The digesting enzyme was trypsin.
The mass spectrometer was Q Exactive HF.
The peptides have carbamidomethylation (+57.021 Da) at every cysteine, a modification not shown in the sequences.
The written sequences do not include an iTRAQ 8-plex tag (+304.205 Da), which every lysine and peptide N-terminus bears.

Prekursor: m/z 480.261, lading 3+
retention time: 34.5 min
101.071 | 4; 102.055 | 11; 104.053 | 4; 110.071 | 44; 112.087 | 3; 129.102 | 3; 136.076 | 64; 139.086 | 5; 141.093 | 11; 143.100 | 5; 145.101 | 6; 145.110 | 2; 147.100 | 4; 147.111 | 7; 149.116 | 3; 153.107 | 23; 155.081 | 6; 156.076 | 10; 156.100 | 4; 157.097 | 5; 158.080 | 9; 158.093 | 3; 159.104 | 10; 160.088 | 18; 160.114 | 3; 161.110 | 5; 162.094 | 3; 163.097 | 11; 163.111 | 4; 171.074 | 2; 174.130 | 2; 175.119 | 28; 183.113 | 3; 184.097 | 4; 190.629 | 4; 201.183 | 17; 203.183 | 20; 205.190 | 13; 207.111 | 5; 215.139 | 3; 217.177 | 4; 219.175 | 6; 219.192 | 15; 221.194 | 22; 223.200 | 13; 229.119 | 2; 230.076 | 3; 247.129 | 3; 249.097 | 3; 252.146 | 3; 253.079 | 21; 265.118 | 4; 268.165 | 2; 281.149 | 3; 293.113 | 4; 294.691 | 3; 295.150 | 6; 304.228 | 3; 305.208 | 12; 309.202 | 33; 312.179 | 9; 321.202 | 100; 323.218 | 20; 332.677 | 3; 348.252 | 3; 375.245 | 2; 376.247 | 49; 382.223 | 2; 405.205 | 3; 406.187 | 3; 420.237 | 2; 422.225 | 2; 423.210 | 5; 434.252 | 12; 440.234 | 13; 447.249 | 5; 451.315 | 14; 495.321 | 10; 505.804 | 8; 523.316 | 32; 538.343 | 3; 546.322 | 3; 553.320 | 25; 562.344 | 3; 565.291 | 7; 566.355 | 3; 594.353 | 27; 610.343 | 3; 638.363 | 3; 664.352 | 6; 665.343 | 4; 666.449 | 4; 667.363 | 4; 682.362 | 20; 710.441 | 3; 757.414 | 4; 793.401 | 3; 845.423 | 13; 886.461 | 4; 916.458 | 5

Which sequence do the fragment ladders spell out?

Precursor (3+) at m/z 480.261: neutral mass 1437.761 Da.

y series, C-terminal end first, starting from the mass of water plus a proton (19.018):
y1 175.119: +156.101 = R
y2 312.179: +137.060 = H
y3 440.234: +128.055 = Q
y4 553.320: +113.086 = L/I
y5 682.362: +129.042 = E
y6 845.423: +163.061 = Y
y7 916.458: +71.035 = A
The last y ion falls 522.31 short of MH+, which corresponds to a mass that would fit A + F, after taking off the terminal +304.21

b ions: N-terminus first, starting mass one proton (1.007):
b1 376.247: +375.240 = A with the terminal +304.21
b2 523.316: +147.069 = F
b3 594.353: +71.037 = A
b4 757.414: +163.061 = Y
b5 886.461: +129.047 = E

With a calculated mass of 1437.767 Da, AFAYELQHR is the matched peptide. Caveat: nothing in these steps tells L from I.

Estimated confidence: 99%
Matched peaks: imm(Q) at 101.07, imm(E) at 102.06, imm(H) at 110.07, imm(R-NH3) at 112.09, imm(Y) at 136.08, y1-NH3 at 158.09, y1 at 175.12, y2-NH3 at 295.15, y2 at 312.18, y5-H2O++ at 332.68, a1 at 348.25, b1 at 376.25, y3-H2O at 422.23, y6++ at 423.21, y3 at 440.23, a2 at 495.32, b2 at 523.32, y4 at 553.32, a3 at 566.36, b3 at 594.35, y5-H2O at 664.35, y5-NH3 at 665.34, y5 at 682.36, b4 at 757.41, y6 at 845.42, b5 at 886.46, y7 at 916.46